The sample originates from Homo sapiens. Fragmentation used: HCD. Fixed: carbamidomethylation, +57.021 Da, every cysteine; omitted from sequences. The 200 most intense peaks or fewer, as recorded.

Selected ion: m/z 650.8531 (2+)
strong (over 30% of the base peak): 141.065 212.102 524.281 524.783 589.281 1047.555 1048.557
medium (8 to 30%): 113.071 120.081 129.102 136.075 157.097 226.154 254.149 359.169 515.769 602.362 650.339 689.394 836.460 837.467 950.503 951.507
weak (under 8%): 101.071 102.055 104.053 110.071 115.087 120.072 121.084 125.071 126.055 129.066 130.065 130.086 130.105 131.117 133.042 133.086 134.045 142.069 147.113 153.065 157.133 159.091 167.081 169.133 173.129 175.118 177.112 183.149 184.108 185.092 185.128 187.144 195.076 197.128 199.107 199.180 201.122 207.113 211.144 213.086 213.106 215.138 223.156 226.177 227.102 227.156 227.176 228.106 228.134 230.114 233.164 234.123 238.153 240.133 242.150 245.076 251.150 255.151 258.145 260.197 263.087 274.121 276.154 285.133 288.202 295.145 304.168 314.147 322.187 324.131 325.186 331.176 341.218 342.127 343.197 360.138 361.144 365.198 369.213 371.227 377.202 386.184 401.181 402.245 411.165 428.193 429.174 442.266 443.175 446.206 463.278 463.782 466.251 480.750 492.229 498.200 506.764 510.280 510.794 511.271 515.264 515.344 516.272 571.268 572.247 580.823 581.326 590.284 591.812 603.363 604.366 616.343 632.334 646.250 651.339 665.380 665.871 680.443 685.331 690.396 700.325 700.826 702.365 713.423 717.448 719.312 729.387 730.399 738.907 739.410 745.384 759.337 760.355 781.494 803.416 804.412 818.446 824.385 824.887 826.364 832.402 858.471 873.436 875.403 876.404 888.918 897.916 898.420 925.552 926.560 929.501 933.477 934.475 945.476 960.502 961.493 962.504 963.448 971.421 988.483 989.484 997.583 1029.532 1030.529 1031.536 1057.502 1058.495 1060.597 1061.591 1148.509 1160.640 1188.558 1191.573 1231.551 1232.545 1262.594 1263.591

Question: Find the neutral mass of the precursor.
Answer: 1299.692 Da, where the mass equals 2 times (m/z − 1.00728).

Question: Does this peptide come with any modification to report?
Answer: The answer is yes: carbamylation on the N-terminus.

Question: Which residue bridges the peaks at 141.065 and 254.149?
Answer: The gap equals 113.084 and corresponds to leucine or isoleucine (L/I), which has a residue mass of 113.084.

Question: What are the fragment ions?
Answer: 175.118 -> y1, 288.202 -> y2, 402.245 -> y3, 602.362 -> y5, 689.394 -> y6, 836.460 -> y7, 950.503 -> y8, 1047.555 -> y9, 524.281 -> y9²⁺, 1160.640 -> y10, 580.823 -> y10²⁺, 141.065 -> b1, 254.149 -> b2, 818.446 -> y7-H2O, 933.477 -> y8-NH3, 1030.529 -> y9-NH3, 515.769 -> y9-NH3²⁺, 113.071 -> a1, 226.154 -> a2, 173.129 -> int(SL-CO), 183.149 -> int(LP-CO), 184.108 -> int(PN-CO), 201.122 -> int(SL), 211.144 -> int(LP), 212.102 -> int(PN), 228.134 -> int(LN), 325.186 -> int(LPN), 341.218 -> int(LNL), 359.169 -> int(PNF), 446.206 -> int(PNFS), 120.081 -> imm. F, 121.084 -> imm. F iso1, 142.069 -> b1 iso1, 213.106 -> int(PN) iso1, 227.156 -> a2 iso1, 255.151 -> b2 iso1, 516.272 -> y9-NH3²⁺ iso1, 524.783 -> y9²⁺ iso1, 581.326 -> y10²⁺ iso1, 603.363 -> y5 iso1, 604.366 -> y5 iso2, 690.396 -> y6 iso1, 837.467 -> y7 iso1, 934.475 -> y8-NH3 iso1, 951.507 -> y8 iso1, 1031.536 -> y9-NH3 iso1, 1048.557 -> y9 iso1

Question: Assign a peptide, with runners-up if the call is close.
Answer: [Carbamyl]-PLPNFSSLNLR [firm]

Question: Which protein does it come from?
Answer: Vimentin (VIM, P08670), residues 414 to 424.

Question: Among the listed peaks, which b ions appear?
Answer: b1 and b2.